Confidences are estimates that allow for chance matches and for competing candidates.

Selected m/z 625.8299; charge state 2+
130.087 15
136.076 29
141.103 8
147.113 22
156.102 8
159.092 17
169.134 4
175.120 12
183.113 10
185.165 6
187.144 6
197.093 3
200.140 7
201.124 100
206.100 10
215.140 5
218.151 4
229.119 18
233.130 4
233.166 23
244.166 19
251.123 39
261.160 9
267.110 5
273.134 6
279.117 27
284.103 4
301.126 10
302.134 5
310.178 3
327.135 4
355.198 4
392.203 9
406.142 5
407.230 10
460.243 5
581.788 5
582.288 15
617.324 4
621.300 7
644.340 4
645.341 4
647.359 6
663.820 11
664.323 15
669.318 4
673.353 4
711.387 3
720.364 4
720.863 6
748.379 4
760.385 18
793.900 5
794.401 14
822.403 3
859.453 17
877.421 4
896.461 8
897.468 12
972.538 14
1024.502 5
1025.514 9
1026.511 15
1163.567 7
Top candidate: MFLVSNVSEPK
Certainty: 99%
Also possible: none
Mods: none; Elemental formula: C56H91N13O17S; Calculated mass: 1249.6377 Da; Mass error: +6.1 ppm; Explained intensity: 27%; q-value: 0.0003
Labelled peaks: y1-NH3 (130.087), y1 (147.113), y2 (244.166), a2 (251.123), b2 (279.117), y3-H2O (355.198), b3 (392.203), y4 (460.243), y6 (673.353), y7 (760.385), y8 (859.453), y9 (972.538)

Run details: The biological material was derived from Bombyx mori. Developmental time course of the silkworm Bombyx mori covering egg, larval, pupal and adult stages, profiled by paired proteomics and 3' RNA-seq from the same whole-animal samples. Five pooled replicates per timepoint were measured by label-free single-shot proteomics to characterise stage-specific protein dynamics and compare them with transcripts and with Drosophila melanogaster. The sample: material: whole animal; time: pupa, day 3 post-pupation; stage: pupa. The enzyme used for digestion was trypsin. The fragmentation method was HCD, and the measurements were made on Orbitrap Exploris 480.